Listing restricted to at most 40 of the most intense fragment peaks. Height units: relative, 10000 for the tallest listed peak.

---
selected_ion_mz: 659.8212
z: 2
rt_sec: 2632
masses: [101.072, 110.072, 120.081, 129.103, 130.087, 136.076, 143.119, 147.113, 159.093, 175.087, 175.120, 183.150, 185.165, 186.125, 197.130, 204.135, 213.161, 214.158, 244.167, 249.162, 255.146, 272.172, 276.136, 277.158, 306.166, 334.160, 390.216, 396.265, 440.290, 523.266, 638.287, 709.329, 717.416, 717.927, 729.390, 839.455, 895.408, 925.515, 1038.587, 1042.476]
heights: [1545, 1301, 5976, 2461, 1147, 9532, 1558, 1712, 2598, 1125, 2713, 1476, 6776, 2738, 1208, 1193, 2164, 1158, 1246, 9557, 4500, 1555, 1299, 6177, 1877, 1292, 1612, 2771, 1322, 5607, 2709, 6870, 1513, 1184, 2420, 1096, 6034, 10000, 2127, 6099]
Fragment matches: 175.120 (y1), 523.266 (y4), 638.287 (y5), 709.329 (y6), 895.408 (y7), 1042.476 (y8), 277.158 (b2), 249.162 (a2), 101.072 (immonium Q), 120.081 (immonium F), 136.076 (immonium Y), 159.093 (immonium W)
Potential peptides:
  YLFWADYGQR (confidence 0.99)
Modified residues: none; Molecular formula: C64H83N15O16; Calculated monoisotopic mass: 1317.6142 Da; Error: +10.3 ppm; Backbone bonds with an ion: 6 of 9; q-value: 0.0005; Source protein: Low-density lipoprotein receptor-related protein 2 (LRP2, P98164); Measured neutral mass: 1317.628 Da; Stretches of unproven order: Y1-L2, Y7-Q9

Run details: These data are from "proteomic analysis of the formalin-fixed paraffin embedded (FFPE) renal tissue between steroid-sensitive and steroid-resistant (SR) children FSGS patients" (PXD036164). Sample source (organism): Homo sapiens. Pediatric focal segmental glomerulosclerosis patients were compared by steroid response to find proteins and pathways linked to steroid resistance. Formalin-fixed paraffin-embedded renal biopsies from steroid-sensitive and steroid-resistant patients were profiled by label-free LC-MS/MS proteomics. Experimental condition: material: kidney biopsy, formalin-fixed paraffin-embedded; clinical group: focal segmental glomerulosclerosis (children). The proteins underwent trypsin digestion. Spectra were acquired by HCD fragmentation; the instrument was Q Exactive HF.